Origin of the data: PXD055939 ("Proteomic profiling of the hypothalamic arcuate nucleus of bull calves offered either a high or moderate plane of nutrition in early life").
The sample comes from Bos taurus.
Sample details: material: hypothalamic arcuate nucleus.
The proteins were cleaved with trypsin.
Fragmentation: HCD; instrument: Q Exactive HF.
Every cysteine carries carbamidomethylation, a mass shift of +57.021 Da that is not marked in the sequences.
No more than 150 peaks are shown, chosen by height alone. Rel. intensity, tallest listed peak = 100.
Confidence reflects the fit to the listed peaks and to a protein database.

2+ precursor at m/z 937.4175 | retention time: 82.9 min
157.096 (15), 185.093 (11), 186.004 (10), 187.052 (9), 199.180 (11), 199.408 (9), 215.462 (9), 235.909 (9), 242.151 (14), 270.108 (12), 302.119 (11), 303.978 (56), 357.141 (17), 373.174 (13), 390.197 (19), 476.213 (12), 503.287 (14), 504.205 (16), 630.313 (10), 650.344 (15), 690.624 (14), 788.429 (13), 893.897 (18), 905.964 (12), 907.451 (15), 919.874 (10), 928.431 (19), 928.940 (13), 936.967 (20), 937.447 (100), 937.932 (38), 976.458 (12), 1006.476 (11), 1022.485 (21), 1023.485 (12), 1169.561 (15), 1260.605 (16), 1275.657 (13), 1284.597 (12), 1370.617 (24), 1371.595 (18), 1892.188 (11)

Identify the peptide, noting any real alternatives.
1. SPGDFSNFDQEFLNEK [0.99]

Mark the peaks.
157.096	a2
185.093	b2
270.108	int(PGD)
357.141	b4
373.174	y3-17
390.197	y3
476.213	a5
503.287	y4
504.205	b5
650.344	y5
893.897	y15(2+)
907.451	y7
1022.485	y8
1023.485	y8+i
1169.561	y9
1370.617	y11